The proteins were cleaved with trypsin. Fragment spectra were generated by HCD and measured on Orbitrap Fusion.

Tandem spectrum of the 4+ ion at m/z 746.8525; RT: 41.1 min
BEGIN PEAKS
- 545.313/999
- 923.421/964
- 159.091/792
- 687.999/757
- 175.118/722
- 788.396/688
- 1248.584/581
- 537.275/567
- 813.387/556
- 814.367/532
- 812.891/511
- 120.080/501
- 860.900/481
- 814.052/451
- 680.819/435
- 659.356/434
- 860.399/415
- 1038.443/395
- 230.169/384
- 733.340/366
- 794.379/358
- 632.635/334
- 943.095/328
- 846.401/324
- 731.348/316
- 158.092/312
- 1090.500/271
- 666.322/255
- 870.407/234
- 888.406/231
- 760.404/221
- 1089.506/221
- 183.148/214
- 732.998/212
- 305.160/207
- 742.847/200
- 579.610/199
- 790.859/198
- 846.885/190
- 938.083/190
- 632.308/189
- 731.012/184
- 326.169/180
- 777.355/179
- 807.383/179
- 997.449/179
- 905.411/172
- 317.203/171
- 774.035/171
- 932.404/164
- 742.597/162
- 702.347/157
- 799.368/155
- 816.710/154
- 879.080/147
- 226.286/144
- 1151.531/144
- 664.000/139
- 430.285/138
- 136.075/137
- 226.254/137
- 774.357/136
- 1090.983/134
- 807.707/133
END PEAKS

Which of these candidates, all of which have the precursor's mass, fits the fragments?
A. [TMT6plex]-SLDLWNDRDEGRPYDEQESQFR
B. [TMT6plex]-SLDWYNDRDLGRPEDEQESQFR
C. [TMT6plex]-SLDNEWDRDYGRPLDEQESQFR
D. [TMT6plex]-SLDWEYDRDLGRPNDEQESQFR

Answer C: [TMT6plex]-SLDNEWDRDYGRPLDEQESQFR. b and y ions matched: 13 for A, 13 for B, 26 for C and 13 for D.

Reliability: 0.99
Ions assigned:
120.080 → imm(F)
136.075 → imm(Y)
158.092 → y1-NH3
159.091 → imm(W)
175.118 → y1
230.169 → whole tag
305.160 → y2-NH3
317.203 → b1
326.169 → PLD internal
430.285 → b2
537.275 → y4
545.313 → b3
579.610 → b12+++
632.635 → y15+++
659.356 → b4
666.322 → y5
680.819 → b9++
687.999 → b15+++
731.012 → b16+++
731.348 → y12++
732.998 → y17+++
742.597 → p-NH3++++
742.847 → p-NH3++++ isotope
760.404 → a5
777.355 → y6-NH3
788.396 → b5
790.859 → b11++
794.379 → y6
812.891 → y13++
813.387 → y13++ isotope
816.710 → b18+++
860.399 → b12-NH3++
860.900 → b12-NH3++ isotope
870.407 → y14++
888.406 → b20+++
905.411 → y7-H2O
923.421 → y7
997.449 → y16-NH3++
1038.443 → y8
1089.506 → b7
1090.500 → y17-NH3++
1151.531 → y9
1248.584 → y10